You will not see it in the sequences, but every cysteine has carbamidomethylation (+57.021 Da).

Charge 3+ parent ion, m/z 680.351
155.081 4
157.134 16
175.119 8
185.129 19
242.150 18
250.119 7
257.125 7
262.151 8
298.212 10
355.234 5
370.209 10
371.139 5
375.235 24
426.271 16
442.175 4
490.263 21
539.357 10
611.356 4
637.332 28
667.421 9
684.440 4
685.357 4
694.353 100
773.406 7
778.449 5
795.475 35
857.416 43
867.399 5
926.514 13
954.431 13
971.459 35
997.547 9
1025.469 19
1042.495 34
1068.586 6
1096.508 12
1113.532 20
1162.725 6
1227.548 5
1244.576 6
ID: ALLQIQQMAANYGFDISR, 99%
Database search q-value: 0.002 | Neutral mass: 2038.031 Da
Peaks accounted for: [(175.119, "y1 +R"), (262.151, "y2 +S"), (375.235, "y3 +I"), (490.263, "y4 +D"), (637.332, "y5 +F"), (694.353, "y6 +G"), (857.416, "y7 +Y"), (971.459, "y8 +N"), (1042.495, "y9 +A"), (1113.532, "y10 +A"), (1244.576, "y11 +M"), (185.129, "b2 +AL"), (298.212, "b3 +L"), (426.271, "b4 +Q"), (539.357, "b5 +I"), (795.475, "b7 +QQ"), (926.514, "b8 +M"), (997.547, "b9 +A"), (1068.586, "b10 +A"), (954.431, "y8-NH3"), (1025.469, "y9-NH3"), (1096.508, "y10-NH3"), (1227.548, "y11-NH3"), (778.449, "b7-NH3"), (157.134, "a2"), (242.150, "int. LQ"), (257.125, "int. QQ"), (355.234, "int. LLQ"), (370.209, "int. QIQ")]

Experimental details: Species sampled: Enterobacter cloacae. The sample: strain: ATCC 23355; material: cell lysate; extract: streptavidin enrichment of click-labelled proteins. The digest was prepared with trypsin. Analysis was carried out on Q Exactive Plus. The peak lists were processed by MaxQuant, which moves fragments of known charge to their 1+ m/z.